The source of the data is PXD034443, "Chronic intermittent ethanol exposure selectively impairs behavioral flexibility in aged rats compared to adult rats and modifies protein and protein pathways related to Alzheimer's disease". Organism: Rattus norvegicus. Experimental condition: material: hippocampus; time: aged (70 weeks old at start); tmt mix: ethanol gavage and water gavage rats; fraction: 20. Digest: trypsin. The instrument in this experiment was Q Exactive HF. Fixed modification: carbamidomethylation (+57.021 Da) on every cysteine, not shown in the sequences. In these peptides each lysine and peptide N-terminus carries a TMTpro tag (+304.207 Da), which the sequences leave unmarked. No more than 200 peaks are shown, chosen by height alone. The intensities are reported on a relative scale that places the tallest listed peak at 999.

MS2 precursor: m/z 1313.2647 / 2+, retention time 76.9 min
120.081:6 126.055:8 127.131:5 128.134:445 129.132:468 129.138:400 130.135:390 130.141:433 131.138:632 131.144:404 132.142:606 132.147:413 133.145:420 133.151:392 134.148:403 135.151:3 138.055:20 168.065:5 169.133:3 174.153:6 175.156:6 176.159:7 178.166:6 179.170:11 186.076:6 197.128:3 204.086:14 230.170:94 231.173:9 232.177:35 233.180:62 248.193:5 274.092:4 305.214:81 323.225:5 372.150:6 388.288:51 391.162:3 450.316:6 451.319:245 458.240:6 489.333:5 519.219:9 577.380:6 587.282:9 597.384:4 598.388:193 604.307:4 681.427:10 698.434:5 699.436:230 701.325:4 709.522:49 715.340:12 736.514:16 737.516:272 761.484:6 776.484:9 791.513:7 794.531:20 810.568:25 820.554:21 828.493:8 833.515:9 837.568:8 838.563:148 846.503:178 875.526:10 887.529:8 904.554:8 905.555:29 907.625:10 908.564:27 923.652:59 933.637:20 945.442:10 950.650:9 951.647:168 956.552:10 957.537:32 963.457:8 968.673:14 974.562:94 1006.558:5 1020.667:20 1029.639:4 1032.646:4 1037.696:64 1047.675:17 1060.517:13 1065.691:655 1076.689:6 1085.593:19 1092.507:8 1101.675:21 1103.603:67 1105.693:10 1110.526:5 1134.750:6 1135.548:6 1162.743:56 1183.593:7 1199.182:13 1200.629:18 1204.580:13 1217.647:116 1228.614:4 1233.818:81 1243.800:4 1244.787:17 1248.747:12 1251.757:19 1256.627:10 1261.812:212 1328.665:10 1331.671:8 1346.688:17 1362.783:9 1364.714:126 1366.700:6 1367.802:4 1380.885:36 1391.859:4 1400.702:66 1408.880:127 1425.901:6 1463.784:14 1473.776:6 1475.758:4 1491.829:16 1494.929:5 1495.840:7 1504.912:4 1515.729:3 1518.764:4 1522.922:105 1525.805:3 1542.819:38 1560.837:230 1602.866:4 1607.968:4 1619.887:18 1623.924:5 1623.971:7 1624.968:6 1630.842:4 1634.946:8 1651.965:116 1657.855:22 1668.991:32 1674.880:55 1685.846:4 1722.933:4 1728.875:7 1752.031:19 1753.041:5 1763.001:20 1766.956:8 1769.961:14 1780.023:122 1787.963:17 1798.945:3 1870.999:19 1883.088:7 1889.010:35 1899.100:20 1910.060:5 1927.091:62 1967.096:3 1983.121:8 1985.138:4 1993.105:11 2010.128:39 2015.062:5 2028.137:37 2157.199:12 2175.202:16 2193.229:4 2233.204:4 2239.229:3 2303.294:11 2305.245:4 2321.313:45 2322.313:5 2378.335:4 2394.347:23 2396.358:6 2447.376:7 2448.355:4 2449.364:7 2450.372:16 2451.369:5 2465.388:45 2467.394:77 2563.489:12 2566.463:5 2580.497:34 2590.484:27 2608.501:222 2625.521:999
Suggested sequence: KTLNPVFNEQFTFK
Reliability: 99%
Modified residues: only the fixed ones
Molecular formula: C105[13C]21H196N22[15N]6O31
Error: +0.0 ppm
Protein match: Synaptotagmin-1 (Syt1, P21707)
Organism: Rattus norvegicus
Observed mass: 2624.515 Da
Fragment annotation: y1 451.319; y2 598.388; y3 699.436; y4 846.503; y5 974.562; y6 1103.603; y7 1217.647; y8 1364.714; y9 1463.784; y10 1560.837; y11 1674.880; y12 1787.963; y13 1889.010; b1 737.516; b2 838.563; b3 951.647; b4 1065.691; b5 1162.743; b6 1261.812; b7 1408.880; b8 1522.922; b9 1651.965; b10 1780.023; b11 1927.091; b12 2028.137; b13 2175.202; y3-H2O 681.427; y4-H2O 828.493; y5-H2O 956.552; y5-NH3 957.537; y6-H2O 1085.593; y7-NH3 1200.629; y10-H2O 1542.819; y11-NH3 1657.855; y12-H2O 1769.961; y13-H2O 1870.999; b2-H2O 820.554; b3-H2O 933.637; b4-H2O 1047.675; b6-H2O 1243.800; b6-NH3 1244.787; b7-NH3 1391.859; b8-H2O 1504.912; b9-NH3 1634.946; b10-NH3 1763.001; b11-NH3 1910.060; b12-H2O 2010.128; b13-H2O 2157.199; a1 709.522; a2 810.568; a3 923.652; a4 1037.696; a5 1134.750; a6 1233.818; a7 1380.885; a8 1494.929; a9 1623.971; a10 1752.031; a11 1899.100; p 2625.521; int. PV-CO 169.133; int. PV 197.128; int. NEQ 372.150; int. FNE 391.162; int. NPVF 458.240; int. FNEQ 519.219; int. PVFNE 587.282; int. PVFNEQ 715.340; F immonium 120.081; intact tag 305.214; reporter ion 127.131; reporter ion 128.134; reporter ion 129.132; reporter ion 129.138; reporter ion 130.135; reporter ion 130.141; reporter ion 131.138; reporter ion 131.144; reporter ion 132.142; reporter ion 132.147; reporter ion 133.145; reporter ion 133.151; reporter ion 134.148; reporter ion 135.151; a9 M+1 1624.968; a10 M+1 1753.041